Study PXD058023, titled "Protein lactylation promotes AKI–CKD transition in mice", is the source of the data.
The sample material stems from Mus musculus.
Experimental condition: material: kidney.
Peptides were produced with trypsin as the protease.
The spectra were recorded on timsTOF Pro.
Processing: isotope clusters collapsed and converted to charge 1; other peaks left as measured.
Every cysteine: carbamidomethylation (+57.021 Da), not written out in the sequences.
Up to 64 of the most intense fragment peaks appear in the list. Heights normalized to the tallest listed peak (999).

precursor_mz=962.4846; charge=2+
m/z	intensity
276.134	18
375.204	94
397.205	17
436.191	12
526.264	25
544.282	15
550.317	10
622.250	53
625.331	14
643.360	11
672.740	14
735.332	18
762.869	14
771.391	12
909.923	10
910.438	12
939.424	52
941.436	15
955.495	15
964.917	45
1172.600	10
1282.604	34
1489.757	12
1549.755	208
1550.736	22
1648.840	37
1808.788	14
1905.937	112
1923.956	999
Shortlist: {"QFVPAVEK(hib)GFLDACEK": 0.90}
Mods: hydroxyisobutyrylation on K8 | Chemical formula: C87H134N20O27S | Calculated mass: 1922.9448 Da | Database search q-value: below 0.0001 | Neutral mass: 1922.955 Da | Residues whose order the peaks leave open: Q1-F2, P4-V6, G9-F10, D12-A13, C14-K16
Labelled peaks:
276.134	b2
375.204	b3
397.205	internal-PAVE
436.191	y3
526.264	b5-NH3
622.250	y5
625.331	b6-NH3
735.332	y6
771.391	b7
939.424	y8
1172.600	b10-NH3
1282.604	y10
1549.755	y13
1648.840	y14
1923.956	parent